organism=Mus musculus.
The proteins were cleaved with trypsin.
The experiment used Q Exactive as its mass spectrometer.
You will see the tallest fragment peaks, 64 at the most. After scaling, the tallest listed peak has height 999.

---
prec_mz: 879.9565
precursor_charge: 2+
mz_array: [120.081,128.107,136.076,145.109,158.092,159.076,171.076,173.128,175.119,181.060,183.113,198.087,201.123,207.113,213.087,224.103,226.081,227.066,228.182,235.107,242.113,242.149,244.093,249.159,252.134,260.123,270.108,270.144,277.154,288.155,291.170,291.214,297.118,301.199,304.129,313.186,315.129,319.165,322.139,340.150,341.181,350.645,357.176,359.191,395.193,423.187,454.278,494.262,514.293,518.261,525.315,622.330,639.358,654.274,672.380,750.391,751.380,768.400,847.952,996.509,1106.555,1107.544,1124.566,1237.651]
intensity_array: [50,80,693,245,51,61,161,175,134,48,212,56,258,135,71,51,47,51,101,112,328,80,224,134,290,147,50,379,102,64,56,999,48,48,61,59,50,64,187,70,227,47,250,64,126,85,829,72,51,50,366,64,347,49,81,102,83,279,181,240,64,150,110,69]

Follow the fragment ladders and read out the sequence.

The precursor at m/z 879.9565, charge 2+, has a neutral mass of 1757.898 Da.

For the y series, read from the C-terminus and start from water plus a proton (19.018):
y1 291.214: +272.196 = K(+144.10)
y2 454.278: +163.064 = Y
y3 525.315: +71.037 = A
y4 639.358: +114.043 = N
y5 768.400: +129.042 = E
y7 996.509: +228.109 = a gap (could be D + L/I, or E + V, or M + P, in either order)
y8 1124.566: +128.057 = Q
y9 1237.651: +113.085 = L/I
Remaining mass between the last y ion and MH+: 521.25 = residues left unassigned

The b ladder begins at 1.007 (a proton) and is read from the N-terminus:
b2 201.123: +200.116 = a gap (could be L/I + S, or T + V, in either order)
b3 288.155: +87.032 = S
b4 359.191: +71.036 = A

b 359.191 plus y 1237.651 differs from the neutral mass plus two protons by 163.07 = Y

Combined: [gap 200.116]SAYLQ[gap 228.109]ENAYK[+144.1021]. These steps give only the mass of each gap. L is written for L/I.

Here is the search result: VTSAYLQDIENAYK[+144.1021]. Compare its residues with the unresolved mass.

200.116 = VT (calculated 200.116)
228.109 = DI (calculated 228.111)
Calculated mass 1757.896 Da; observed 1757.898 Da.

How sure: 99%
Peaks accounted for:
y(1)+	291.21
y(2)+	454.28
y(3)+	525.32
y(4)+	639.36
y(5)+	768.40
y(7)+	996.51
y(8)+	1124.57
y(9)+	1237.65
b(2)+	201.12
b(3)+	288.16
b(4)+	359.19
y(4)-NH3+	622.33
y(5)-H2O+	750.39
y(5)-NH3+	751.38
y(8)-H2O+	1106.56
y(8)-NH3+	1107.54
b(2)-H2O+	183.11
b(3)-H2O+	270.14
b(4)-H2O+	341.18
a(2)+	173.13
internal SA	159.08
internal AY-CO	207.11
internal AY	235.11
internal TSA-H2O	242.11
internal LQ	242.15
internal QD	244.09
internal YL-CO	249.16
internal TSA	260.12
internal YL	277.15
internal ENA-H2O	297.12
internal SAY-H2O	304.13
internal ENA	315.13
internal SAY	322.14
internal LQD	357.18
internal TSAY	423.19
immonium Y	136.08
whole tag	145.11